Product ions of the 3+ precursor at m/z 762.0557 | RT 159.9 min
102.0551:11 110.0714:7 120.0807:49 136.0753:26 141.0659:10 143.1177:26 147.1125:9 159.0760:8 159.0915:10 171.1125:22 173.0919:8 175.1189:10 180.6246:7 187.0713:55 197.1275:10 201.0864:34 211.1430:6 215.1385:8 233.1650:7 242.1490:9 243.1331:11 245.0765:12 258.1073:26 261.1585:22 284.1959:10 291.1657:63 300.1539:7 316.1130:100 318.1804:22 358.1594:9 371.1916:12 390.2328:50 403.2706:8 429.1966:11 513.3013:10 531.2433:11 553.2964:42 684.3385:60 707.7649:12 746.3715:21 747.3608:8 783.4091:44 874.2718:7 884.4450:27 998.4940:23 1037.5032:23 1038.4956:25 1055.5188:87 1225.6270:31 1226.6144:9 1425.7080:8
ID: ADEIFLGIAEGIGNTVMYVGSK
Match confidence: weak, 55%
Alternative assignments: ADEIFLGIAEGLGNTVMYVGSK (weak, 40%)
Precursor neutral mass: 2283.145 Da
Ions assigned, taking the likeliest candidate: 102.0551 imm(E), 120.0807 imm(F), 136.0753 imm(Y), 143.1177 int. LG-CO, 147.1125 y1, 159.0760 a2, 171.1125 int. LG, 173.0919 int. AE-CO, 187.0713 b2, 201.0864 int. AE, 215.1385 int. EI-CO, 233.1650 int. IF-CO, 242.1490 int. GIA, 243.1331 int. EI, 245.0765 int. DE, 258.1073 int. AEG, 261.1585 int. IF, 284.1959 int. LGI, 291.1657 y3, 300.1539 int. EGI, 316.1130 b3, 318.1804 int. FLG, 358.1594 int. DEI, 371.1916 int. GIAE, 390.2328 y4, 429.1966 b4, 553.2964 y5, 684.3385 y6, 746.3715 b7, 783.4091 y7, 884.4450 y8, 998.4940 y9, 1037.5032 y10-H2O, 1038.4956 y10-NH3, 1055.5188 y10, 1225.6270 y12, 1425.7080 y14

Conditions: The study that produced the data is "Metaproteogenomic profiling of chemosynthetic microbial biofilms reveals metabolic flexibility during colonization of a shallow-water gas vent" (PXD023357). Recorded for this sample: organism: microbial mat metagenome (Epsilon- and Gammaproteobacteria); material: filamentous microbial biofilm; setting: shallow-water marine gas vent, about 3 m depth; extract: total protein, Laemmli buffer and urea, in-gel trypsin digest; method: label-free nanoLC-MS/MS, C18, Q Exactive HF, data-dependent acquisition. The sample was digested using trypsin.